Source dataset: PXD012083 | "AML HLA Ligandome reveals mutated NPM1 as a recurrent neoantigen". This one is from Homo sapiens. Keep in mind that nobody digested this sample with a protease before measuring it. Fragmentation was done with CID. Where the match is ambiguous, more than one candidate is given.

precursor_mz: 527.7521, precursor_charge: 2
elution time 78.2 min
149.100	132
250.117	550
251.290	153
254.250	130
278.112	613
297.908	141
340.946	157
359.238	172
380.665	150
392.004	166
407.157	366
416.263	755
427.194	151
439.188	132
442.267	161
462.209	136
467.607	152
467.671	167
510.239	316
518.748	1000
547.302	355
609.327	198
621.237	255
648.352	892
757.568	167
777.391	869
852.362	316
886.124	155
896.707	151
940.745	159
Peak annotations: y3 +RAL = 359.238; y4 +G = 416.263; y5 +M = 547.302; y6 +T = 648.352; y7 +E = 777.391; b2 +NY = 278.112; b3 +E = 407.157; b7 = 852.362; b8^2 +A = 462.209; b5-H2O = 621.237; a2 = 250.117; precursor-H2O^2 = 518.748
Match: NYETMGRAL (99%)
Chemical formula: C44H71N13O15S
Monoisotopic mass: 1053.4913 Da
Precursor error: -1.6 ppm
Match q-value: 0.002
Stretches of unproven order: N1-Y2